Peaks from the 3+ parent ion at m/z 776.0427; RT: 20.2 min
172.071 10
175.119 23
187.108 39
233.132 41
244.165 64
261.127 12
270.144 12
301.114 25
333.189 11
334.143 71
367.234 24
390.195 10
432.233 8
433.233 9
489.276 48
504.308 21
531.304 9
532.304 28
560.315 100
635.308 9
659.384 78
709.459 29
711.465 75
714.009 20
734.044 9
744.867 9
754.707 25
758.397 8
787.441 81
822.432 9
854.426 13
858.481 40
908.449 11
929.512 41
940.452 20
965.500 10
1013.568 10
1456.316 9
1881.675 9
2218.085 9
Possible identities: {"SVM[Oxidation]IGDKKEDM[Oxidation]MAAQVAGVGTR": 0.55, "SVM[Oxidation]IGDKKEDMM[Oxidation]AAQVAGVGTR": 0.40}
Protein match: D,D-heptose 1,7-bisphosphate phosphatase (gmhB, B6EHZ1)
Position in protein: 129-150
Protein's organism: Aliivibrio salmonicida
Measured neutral mass: 2325.106 Da
Peak annotations for the leading candidate: 175.119 (y1); 187.108 (b2); 233.132 (int M[Oxidation]I-CO); 261.127 (int M[Oxidation]I); 270.144 (b3-CH4SO); 333.189 (y3); 334.143 (b3); 489.276 (y5); 560.315 (y6); 659.384 (y7); 714.009 (y20^3+); 754.707 (prec-CH4SO^3+); 787.441 (y8); 822.432 (y16-CH4SO^2+); 854.426 (y16^2+); 858.481 (y9); 908.449 (y18-CH4SO^2+); 929.512 (y10); 940.452 (y18^2+)

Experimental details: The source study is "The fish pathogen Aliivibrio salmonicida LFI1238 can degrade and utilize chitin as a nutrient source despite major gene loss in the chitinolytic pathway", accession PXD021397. Source organism: Aliivibrio salmonicida LFI1238. Sample conditions: strain: LFI1238; medium: minimal medium with 1% beta-chitin as sole carbon source; time: mid-exponential phase. Cleavage enzyme: trypsin. The instrument in this experiment was Q Exactive; ions were fragmented by HCD.